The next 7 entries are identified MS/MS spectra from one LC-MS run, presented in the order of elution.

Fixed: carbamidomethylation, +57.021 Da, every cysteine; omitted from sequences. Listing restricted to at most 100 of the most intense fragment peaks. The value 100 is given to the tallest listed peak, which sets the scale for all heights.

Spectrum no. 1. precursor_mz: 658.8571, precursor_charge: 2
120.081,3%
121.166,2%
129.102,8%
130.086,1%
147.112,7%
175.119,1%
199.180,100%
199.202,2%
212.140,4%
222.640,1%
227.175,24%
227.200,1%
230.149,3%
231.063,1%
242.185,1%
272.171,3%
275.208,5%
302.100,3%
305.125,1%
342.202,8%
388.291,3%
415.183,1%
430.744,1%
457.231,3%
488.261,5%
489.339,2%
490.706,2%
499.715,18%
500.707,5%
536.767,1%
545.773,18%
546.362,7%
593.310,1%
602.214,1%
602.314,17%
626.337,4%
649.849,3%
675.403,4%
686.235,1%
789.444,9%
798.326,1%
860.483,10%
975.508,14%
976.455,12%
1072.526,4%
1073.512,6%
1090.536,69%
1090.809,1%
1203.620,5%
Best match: LIDDANEGTLKK
Certainty: almost certain
Peaks accounted for: 129.102: y(1)-H2O+, 130.086: y(1)-NH3+, 147.112: y(1)+, 199.180: a(2)+, 227.175: b(2)+, 231.063: int DD, 242.185: int LK, 275.208: y(2)+, 302.100: int DDA, 342.202: b(3)+, 388.291: y(3)+, 415.183: int IDDA, 430.744: y(8)++, 457.231: b(4)+, 488.261: y(9)++, 489.339: y(4)+, 536.767: y(10)-H2O++, 545.773: y(10)++, 546.362: y(5)+, 593.310: y(11)-H2O++, 602.314: y(11)++, 649.849: precursor-H2O++, 675.403: y(6)+, 789.444: y(7)+, 860.483: y(8)+, 975.508: y(9)+, 1072.526: y(10)-H2O+, 1073.512: y(10)-NH3+, 1090.536: y(10)+, 1203.620: y(11)+

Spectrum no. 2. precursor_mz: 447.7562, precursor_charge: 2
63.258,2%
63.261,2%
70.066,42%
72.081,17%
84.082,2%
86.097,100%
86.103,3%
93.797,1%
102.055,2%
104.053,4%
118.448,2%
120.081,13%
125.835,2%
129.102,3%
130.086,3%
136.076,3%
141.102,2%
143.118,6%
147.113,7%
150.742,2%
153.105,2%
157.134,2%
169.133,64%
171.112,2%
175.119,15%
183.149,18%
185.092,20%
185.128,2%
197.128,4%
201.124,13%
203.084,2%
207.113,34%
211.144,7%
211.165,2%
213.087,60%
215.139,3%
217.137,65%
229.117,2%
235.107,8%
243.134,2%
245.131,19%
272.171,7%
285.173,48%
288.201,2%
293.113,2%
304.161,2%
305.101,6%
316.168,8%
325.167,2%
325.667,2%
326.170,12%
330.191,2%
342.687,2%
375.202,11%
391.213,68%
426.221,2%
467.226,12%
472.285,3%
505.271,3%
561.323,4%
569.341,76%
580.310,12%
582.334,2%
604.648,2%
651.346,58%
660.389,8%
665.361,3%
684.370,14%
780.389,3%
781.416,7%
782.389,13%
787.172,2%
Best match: LPDPSLPR
Certainty: almost certain
Peaks accounted for: 70.066: immonium P, 86.097: immonium L/I, 175.119: y(1)+, 183.149: a(2)+, 185.092: int PS, 201.124: int SL, 211.144: b(2)+, 213.087: int PD, 272.171: y(2)+, 285.173: y(5)++, 326.170: b(3)+, 342.687: y(6)++, 391.213: y(7)++, 472.285: y(4)+, 569.341: y(5)+, 684.370: y(6)+, 781.416: y(7)+
Probable second peptide in the scan: LMALYER, 2+, precursor 448.24. Ions: 245.131: b(2)+, 304.161: y(2)+, 316.168: b(3)+, 467.226: y(3)+, 580.310: y(4)+, 651.346: y(5)+, 782.389: y(6)+

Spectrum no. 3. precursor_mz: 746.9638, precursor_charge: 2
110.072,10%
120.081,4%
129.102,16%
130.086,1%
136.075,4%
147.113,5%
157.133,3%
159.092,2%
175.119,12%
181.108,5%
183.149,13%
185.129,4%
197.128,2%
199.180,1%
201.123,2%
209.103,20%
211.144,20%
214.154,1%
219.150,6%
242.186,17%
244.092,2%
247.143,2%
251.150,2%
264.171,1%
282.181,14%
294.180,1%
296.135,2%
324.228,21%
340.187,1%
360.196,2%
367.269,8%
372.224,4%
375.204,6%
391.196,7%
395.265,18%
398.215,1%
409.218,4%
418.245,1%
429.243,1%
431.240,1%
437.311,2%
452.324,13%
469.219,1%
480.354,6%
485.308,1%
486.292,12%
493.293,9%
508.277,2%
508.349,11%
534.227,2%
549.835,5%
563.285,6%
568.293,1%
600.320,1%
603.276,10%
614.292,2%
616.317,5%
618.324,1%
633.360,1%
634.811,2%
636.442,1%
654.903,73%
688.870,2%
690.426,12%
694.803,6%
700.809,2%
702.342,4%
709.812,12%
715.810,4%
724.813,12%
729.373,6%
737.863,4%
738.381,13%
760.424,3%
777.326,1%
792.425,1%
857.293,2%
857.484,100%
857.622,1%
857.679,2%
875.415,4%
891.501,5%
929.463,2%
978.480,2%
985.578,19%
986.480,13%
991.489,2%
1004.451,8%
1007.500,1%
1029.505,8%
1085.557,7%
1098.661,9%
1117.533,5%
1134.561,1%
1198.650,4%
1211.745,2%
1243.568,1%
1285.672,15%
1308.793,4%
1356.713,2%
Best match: IAPILKPGAGVVTTR
Certainty: almost certain
Peaks accounted for: 157.133: a(2)+, 175.119: y(1)+, 183.149: int PI-CO, 185.129: b(2)+, 201.123: int VT, 211.144: int PI, 242.186: int LK, 264.171: b(3)-H2O+, 282.181: b(3)+, 324.228: int PIL, 367.269: a(4)+, 395.265: b(4)+, 429.243: y(9)++, 452.324: int PILK, 480.354: a(5)+, 493.293: y(10)++, 508.349: b(5)+, 549.835: y(11)++, 636.442: b(6)+, 654.903: y(13)++, 690.426: y(14)++, 760.424: y(8)+, 857.484: y(9)+, 985.578: y(10)+, 1098.661: y(11)+, 1211.745: y(12)+, 1308.793: y(13)+

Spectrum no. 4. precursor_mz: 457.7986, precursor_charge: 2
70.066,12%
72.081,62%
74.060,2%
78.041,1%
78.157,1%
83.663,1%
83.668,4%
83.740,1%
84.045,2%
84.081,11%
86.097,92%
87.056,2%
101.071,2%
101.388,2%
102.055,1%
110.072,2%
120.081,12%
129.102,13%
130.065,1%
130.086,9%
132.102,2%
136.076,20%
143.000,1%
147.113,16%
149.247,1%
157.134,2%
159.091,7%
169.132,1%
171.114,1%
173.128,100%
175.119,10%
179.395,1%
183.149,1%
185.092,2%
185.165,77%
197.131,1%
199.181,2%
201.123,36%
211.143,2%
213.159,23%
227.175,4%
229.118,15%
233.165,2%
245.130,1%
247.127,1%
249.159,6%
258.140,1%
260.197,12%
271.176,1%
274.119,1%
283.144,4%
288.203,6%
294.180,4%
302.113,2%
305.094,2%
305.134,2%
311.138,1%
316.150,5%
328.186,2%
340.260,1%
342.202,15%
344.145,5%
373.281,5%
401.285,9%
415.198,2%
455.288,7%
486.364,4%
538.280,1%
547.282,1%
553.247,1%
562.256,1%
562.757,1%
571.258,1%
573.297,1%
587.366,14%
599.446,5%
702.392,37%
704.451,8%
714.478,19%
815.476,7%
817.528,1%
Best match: SLDLLILK
Certainty: almost certain
Peaks accounted for: 84.081: immonium K-NH3, 86.097: immonium L/I, 129.102: y(1)-H2O+, 130.086: y(1)-NH3+, 147.113: y(1)+, 173.128: a(2)+, 201.123: b(2)+, 260.197: y(2)+, 316.150: b(3)+, 340.260: int LLI, 342.202: int LDL, 373.281: y(3)+, 455.288: int LDLL, 486.364: y(4)+, 599.446: y(5)+, 714.478: y(6)+
Probable second peptide in the scan: VLDWILR, 2+, precursor 457.78. Ions: 175.119: y(1)+, 213.159: b(2)+, 288.203: y(2)+, 328.186: b(3)+, 401.285: y(3)+, 587.366: y(4)+, 702.392: y(5)+, 815.476: y(6)+

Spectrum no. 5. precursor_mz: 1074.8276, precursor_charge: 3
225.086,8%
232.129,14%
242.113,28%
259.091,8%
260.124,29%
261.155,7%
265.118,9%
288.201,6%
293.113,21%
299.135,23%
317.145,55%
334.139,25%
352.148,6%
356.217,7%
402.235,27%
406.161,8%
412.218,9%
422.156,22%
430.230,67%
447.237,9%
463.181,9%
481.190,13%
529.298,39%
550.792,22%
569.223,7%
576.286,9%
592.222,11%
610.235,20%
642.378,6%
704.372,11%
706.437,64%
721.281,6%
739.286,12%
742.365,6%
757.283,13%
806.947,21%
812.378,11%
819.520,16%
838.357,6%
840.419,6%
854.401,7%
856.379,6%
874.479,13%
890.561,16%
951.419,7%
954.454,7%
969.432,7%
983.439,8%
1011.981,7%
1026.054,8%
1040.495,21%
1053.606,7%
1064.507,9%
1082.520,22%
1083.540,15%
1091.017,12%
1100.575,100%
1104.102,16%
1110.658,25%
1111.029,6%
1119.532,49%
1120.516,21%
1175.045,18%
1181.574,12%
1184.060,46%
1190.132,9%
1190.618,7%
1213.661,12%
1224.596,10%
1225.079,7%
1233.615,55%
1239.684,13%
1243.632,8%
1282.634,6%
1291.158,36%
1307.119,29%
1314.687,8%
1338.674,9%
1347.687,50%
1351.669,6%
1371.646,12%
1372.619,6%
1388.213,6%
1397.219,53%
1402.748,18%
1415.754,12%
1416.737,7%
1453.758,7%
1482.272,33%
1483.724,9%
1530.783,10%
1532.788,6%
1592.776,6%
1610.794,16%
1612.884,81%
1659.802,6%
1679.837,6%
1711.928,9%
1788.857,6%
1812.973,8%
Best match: STYEEFVEGTGSFEEDTTLPEGLKEWNK
Certainty: almost certain
Peaks accounted for: 261.155: y(2)+, 334.139: b(3)-H2O+, 352.148: b(3)+, 406.161: int EEF, 422.156: int YEE, 447.237: y(3)+, 463.181: b(4)-H2O+, 481.190: b(4)+, 550.792: y(9)++, 569.223: int YEEF, 576.286: y(4)+, 592.222: b(5)-H2O+, 610.235: b(5)+, 704.372: y(5)+, 739.286: b(6)-H2O+, 838.357: b(7)-H2O+, 856.379: b(7)+, 874.479: y(7)+, 1011.981: y(17)++, 1040.495: y(18)++, 1082.520: y(19)-NH3++, 1083.540: y(9)-NH3+, 1091.017: y(19)++, 1100.575: y(9)+, 1111.029: y(20)-NH3++, 1119.532: y(20)++, 1175.045: y(21)-H2O++, 1184.060: y(21)++, 1213.661: y(10)+, 1224.596: y(22)-H2O++, 1225.079: y(22)-NH3++, 1307.119: y(23)++, 1314.687: y(11)+, 1371.646: y(24)++, 1415.754: y(12)+, 1530.783: y(13)+, 1659.802: y(14)+, 1788.857: y(15)+

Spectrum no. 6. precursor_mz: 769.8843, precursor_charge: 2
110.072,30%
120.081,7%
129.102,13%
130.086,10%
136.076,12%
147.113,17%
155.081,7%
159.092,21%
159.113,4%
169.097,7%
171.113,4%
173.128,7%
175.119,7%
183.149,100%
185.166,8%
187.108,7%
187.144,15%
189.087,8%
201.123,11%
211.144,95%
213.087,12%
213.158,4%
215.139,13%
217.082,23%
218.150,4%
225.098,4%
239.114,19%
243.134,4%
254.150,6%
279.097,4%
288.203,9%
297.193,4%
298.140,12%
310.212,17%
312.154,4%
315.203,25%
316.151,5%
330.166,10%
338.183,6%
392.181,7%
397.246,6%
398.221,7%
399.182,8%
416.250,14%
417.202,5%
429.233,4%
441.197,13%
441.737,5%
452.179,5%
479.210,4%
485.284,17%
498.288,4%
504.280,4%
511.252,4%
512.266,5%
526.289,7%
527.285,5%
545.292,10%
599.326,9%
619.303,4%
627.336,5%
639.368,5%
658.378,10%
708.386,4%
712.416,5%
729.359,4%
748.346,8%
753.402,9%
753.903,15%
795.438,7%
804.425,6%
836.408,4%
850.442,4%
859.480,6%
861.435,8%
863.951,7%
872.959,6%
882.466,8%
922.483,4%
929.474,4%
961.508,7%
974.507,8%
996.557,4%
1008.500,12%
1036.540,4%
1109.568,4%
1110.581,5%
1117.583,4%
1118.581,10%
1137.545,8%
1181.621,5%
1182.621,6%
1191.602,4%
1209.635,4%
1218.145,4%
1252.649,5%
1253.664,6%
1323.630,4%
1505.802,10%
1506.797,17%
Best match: (pyro)-QQPDLDFLNPNVR
Certainty: highly likely
Peaks accounted for: 120.081: immonium F, 175.119: y(1)+, 452.179: b(4)+, 485.284: y(4)+, 599.326: y(5)+, 712.416: y(6)+, 859.480: y(7)+, 974.507: y(8)+
Probable second peptide in the scan: TLWEFIEDTDLR, 2+, precursor 769.38. Ions: 215.139: b(2)+, 288.203: y(2)+, 504.280: y(4)+, 619.303: y(5)+, 748.346: y(6)+, 861.435: y(7)+, 1008.500: y(8)+, 1137.545: y(9)+, 1323.630: y(10)+

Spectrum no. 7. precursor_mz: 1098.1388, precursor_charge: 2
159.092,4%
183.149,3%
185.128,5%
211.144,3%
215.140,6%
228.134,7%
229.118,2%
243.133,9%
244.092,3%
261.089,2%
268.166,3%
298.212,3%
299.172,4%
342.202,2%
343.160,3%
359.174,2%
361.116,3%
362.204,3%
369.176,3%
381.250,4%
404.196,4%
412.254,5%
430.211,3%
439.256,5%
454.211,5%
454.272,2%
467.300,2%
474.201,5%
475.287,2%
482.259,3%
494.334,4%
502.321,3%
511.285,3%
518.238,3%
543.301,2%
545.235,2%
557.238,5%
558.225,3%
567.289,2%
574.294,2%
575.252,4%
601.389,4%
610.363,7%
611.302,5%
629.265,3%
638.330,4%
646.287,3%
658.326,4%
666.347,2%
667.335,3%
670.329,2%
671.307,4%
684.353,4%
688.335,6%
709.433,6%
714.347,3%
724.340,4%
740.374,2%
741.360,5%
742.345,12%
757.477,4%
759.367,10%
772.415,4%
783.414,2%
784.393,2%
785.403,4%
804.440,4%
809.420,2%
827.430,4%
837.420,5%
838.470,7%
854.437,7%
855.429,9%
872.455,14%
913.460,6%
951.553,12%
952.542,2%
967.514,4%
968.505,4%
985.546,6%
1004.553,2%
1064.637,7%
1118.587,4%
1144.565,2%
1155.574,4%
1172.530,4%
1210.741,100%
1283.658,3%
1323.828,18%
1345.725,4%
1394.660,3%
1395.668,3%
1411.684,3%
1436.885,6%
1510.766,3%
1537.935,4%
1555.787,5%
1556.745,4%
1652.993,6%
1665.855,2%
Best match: LALNMDTLIPATALGVVELIK
Certainty: almost certain
Peaks accounted for: 183.149: int IP-CO, 185.128: b(2)+, 211.144: int IP, 215.140: int TL, 228.134: int LN, 229.118: int VE, 243.133: int EL, 298.212: b(3)+, 299.172: int ALN, 342.202: int VEL, 359.174: int LNM, 361.116: int NMD, 412.254: b(4)+, 430.211: int ALNM, 474.201: int LNMD, 502.321: y(4)+, 511.285: int PATALG, 543.301: b(5)+, 601.389: y(5)+, 658.326: b(6)+, 741.360: b(7)-H2O+, 742.345: b(7)-NH3+, 757.477: y(7)+, 759.367: b(7)+, 854.437: b(8)-H2O+, 855.429: b(8)-NH3+, 872.455: b(8)+, 967.514: b(9)-H2O+, 968.505: b(9)-NH3+, 985.546: b(9)+, 1210.741: y(12)+, 1323.828: y(13)+, 1436.885: y(14)+, 1537.935: y(15)+, 1652.993: y(16)+

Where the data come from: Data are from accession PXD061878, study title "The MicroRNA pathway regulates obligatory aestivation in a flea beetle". In terms of species, the sample is from Psylliodes chrysocephalus. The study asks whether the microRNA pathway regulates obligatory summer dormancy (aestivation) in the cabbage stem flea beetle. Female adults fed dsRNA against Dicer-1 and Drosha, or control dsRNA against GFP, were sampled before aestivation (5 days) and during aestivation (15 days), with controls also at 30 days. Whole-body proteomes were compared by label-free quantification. Recorded for this sample: material: whole body, adult females (pool of 4). enzyme=trypsin. Which instrument and fragmentation? Q Exactive and HCD.